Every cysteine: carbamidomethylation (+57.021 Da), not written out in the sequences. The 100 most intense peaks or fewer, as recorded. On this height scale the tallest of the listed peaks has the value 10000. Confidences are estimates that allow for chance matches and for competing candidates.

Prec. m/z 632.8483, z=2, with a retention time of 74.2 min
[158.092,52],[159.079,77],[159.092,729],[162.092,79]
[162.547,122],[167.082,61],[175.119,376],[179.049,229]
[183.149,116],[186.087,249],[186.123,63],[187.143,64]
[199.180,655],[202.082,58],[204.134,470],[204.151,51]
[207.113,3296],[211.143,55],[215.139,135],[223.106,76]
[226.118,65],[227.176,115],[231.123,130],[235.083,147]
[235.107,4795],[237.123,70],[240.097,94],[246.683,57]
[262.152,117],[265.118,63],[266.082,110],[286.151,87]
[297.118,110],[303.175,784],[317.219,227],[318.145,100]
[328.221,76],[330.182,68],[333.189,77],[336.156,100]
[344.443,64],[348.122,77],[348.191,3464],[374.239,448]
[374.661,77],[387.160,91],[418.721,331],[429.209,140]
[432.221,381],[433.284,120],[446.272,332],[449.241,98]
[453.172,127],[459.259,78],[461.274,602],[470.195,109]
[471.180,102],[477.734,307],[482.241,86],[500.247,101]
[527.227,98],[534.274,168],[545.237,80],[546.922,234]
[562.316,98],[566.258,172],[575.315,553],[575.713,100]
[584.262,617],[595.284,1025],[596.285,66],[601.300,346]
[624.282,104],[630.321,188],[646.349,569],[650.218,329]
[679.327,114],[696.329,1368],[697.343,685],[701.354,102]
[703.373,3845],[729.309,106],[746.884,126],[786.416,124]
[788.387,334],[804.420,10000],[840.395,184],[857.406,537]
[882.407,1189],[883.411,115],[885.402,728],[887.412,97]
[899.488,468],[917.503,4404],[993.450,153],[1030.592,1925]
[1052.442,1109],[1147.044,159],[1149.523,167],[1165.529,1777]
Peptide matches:
* SFLITGANSGIGK (fairly confident, 85%)
* SFIITGANSGIGK (doubtful, 10%)
Theoretical neutral mass: 1263.6823 Da
Matched intensity: 66%
Cleavages seen: 10 of 12
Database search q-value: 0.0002
Residues whose order the peaks leave open: S1-F2, G12-K13
Peak annotations under the best match:
* 158.092 = int(AN-CO)
* 186.087 = int(AN)
* 186.123 = y2-H2O
* 187.143 = int(IT-CO)
* 199.180 = int(LI-CO)
* 202.082 = int(NS)
* 204.134 = y2
* 207.113 = a2
* 215.139 = int(IT)
* 227.176 = int(LI)
* 235.107 = b2
* 317.219 = y3
* 328.221 = int(LIT)
* 330.182 = b3-H2O
* 348.191 = b3
* 374.239 = y4
* 459.259 = y10 2+
* 461.274 = b4
* 562.316 = b5
* 575.315 = y6
* 646.349 = y7
* 703.373 = y8
* 786.416 = b8-H2O
* 804.420 = b8
* 899.488 = y10-H2O
* 917.503 = y10
* 1030.592 = y11

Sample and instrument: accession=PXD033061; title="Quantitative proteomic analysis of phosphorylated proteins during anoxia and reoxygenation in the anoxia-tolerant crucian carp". In terms of species, the sample is from Carassius carassius. Digested with trypsin. Tandem mass spectra were obtained on Q Exactive.